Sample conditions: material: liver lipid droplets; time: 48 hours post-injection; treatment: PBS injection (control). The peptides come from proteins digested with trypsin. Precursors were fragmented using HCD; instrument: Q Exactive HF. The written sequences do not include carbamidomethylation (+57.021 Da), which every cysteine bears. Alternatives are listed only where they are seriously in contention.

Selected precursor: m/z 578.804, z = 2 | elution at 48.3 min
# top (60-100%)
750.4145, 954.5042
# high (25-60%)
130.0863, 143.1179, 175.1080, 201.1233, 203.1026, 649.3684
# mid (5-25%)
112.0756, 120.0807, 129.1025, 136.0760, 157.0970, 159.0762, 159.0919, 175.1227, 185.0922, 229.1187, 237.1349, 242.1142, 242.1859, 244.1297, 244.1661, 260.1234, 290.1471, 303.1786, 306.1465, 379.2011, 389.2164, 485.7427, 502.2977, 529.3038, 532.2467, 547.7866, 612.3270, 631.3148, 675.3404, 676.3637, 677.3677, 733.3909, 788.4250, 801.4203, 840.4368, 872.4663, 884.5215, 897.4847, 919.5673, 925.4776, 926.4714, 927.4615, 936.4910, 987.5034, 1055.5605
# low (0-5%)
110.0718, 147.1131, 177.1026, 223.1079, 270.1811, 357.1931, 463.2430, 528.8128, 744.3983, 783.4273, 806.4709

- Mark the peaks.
  imm F 120.0807
internal TG 159.0762
a2 175.1080
b2-H2O 185.0922
b2 203.1026
b3-H2O 242.1142
b3 260.1234
y2 290.1471
internal TGF 306.1465
y3 389.2164
y4 502.2977
y5 649.3684
y6-NH3 733.3909
y6 750.4145
y7 897.4847
y8-H2O 936.4910
y8 954.5042
y9 1055.5605

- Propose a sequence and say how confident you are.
  TTGFTFIVDR
Probability correct: 99%

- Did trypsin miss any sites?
  No missed sites.